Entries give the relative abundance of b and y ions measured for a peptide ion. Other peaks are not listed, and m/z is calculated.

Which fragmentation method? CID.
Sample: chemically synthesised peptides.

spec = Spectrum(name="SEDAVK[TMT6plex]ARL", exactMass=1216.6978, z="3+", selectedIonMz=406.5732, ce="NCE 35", masses=np.array([217.082,288.203,332.109,359.240,430.240,443.805,501.319,502.214,543.809,565.840]), heights=np.array([180,10,50,230,30,180,999,759,40,30]), annotation=["b2","y2","b3","y3","b6++","y6++","y7++","b5","b8++","y8++"])

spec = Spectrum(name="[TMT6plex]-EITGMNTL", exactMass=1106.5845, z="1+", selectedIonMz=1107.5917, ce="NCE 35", masses=np.array([359.213,472.297,573.345,630.366,636.302,749.386,761.406,875.449,976.497]), heights=np.array([230,380,380,480,20,80,719,999,979]), annotation=["b1","b2","b3","b4","y6","y7","b5","b6","b7"])

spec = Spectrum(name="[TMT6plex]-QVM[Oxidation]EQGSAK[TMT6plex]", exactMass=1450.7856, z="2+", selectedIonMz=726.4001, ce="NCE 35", masses=np.array([296.187,358.229,360.216,376.276,424.737,447.313,457.297,498.255,534.345,547.789,591.366,604.333,719.425,733.375,848.468,861.434,918.455,995.503,1005.487,1076.524,1094.571]), heights=np.array([20,999,10,559,30,290,819,30,240,50,769,300,340,110,400,340,110,420,70,260,569]), annotation=["y4++","b1","y5++","y1","y6++","y2","b2","y7++","y3","y8++","y4","b3","y5","b4","y6","b5","b6","y7","b7","b8","y8"])

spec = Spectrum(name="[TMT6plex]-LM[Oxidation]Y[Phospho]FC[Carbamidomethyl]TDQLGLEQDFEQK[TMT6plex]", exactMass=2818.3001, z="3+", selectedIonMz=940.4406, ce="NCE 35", masses=np.array([343.254,376.276,390.726,448.240,490.290,504.334,512.269,576.790,633.377,661.843,718.385,733.319,780.445,782.414,839.928,880.388,895.472,970.467,1023.531,1040.418,1044.001,1141.466,1152.573,1165.516,1239.034,1256.493,1265.657,1322.679,1384.552,1435.763,1497.636,1554.657,1667.741,1678.849,1796.784]), heights=np.array([132,999,29,29,132,455,103,118,411,235,294,235,573,264,367,500,911,59,485,279,147,162,529,132,118,220,162,382,279,44,514,73,162,15,73]), annotation=["b1","y1","y4++","y5++","b2","y2","y6++","y7++","y3","y9++","y10++","b3","y4","y11++","y12++","b4","y5","y14++","y6","b5","y15++","b6","y7","y16++","y17++","b7","y8","y9","b8","y10","b9","b10","b11","y12","b12"])

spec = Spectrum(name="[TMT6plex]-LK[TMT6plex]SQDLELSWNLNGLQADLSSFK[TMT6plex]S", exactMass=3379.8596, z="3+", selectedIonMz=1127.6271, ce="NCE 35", masses=np.array([458.305,463.308,515.818,542.298,572.361,610.376,636.882,662.869,693.424,697.408,700.512,736.940,748.401,784.440,787.544,829.980,861.965,887.001,897.524,915.603,943.543,955.004,998.521,1000.565,1012.551,1029.075,1030.630,1083.588,1085.617,1143.714,1149.646,1185.165,1211.647,1242.679,1272.756,1299.221,1324.731,1341.185,1342.737,1381.752,1385.840,1472.872,1495.795,1608.879,1658.952,1722.922,1772.995,1886.079,1909.002]), heights=np.array([37,111,240,92,37,92,314,92,314,296,74,92,37,444,37,130,74,999,407,130,314,55,240,777,740,444,222,721,962,74,333,351,407,389,185,259,185,55,166,389,204,111,296,74,74,55,55,19,55]), annotation=["b4++","y2","b5++","y8++","b6++","y3","b7++","y10++","b8++","y4","b2","b9++","y12++","y5","b3","b10++","y14++","b11++","y6","b4","b12++","y15++","y16++","b13++","y7","b14++","b5","y8","b15++","b6","b16++","b17++","y9","b18++","b7","b19++","y10","y22++","b20++","y11","b8","b9","y12","y13","b10","y14","b11","b12","y15"])

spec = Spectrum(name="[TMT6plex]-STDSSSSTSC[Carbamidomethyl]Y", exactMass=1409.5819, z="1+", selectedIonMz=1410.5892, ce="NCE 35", masses=np.array([418.250,533.277,620.309,704.256,707.341,794.373,878.320,881.405,982.453,1069.485,1094.394,1229.515]), heights=np.array([30,999,170,10,240,320,20,340,370,380,30,549]), annotation=["b2","b3","b4","y6","b5","b6","y8","b7","b8","b9","y10","b10"])